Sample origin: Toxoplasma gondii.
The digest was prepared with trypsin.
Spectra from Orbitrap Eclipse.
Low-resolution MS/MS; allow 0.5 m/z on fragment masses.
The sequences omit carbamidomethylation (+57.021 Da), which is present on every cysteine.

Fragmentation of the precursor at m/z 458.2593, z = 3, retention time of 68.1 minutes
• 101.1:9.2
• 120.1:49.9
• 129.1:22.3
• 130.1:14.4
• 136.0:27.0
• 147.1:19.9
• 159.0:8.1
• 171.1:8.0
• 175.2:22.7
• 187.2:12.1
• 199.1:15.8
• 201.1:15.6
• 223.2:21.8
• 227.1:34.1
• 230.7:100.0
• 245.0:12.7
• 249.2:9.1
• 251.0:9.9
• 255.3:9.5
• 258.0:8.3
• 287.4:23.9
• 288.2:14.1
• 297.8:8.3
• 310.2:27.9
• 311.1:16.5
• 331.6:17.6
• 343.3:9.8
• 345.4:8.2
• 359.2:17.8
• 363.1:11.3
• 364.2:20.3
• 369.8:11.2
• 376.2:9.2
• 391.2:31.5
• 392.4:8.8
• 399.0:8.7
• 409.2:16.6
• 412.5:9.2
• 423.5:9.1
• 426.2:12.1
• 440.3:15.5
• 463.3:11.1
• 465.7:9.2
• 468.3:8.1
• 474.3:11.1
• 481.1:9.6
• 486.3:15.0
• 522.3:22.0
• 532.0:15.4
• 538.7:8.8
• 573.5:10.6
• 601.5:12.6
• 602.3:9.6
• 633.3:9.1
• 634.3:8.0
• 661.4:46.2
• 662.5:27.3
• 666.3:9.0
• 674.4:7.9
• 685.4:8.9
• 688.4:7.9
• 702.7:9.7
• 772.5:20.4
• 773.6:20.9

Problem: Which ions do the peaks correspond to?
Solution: 147.1 y1 +K, 310.2 y2 +Y, 409.2 y3 +V, 522.3 y4 +L, 685.4 y5 +Y, 343.3 y5++, 772.5 y6 +S, 391.2 b3 +FRS, 688.4 b6 +PIS, 426.2 b7++ +Y, 129.1 y1-H2O, 120.1 F immonium, 136.0 Y immonium

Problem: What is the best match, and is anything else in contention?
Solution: FRSPISYLVYK (confidence 0.99)

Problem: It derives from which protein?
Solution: O-acyltransferase WSD1 C-terminal domain-containing protein (TGME49_255980, S8GBI9), residues 342 to 352.

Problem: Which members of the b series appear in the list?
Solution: b3, b6 and b7.

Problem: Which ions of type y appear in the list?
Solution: y1, y2, y3, y4, y5 and y6.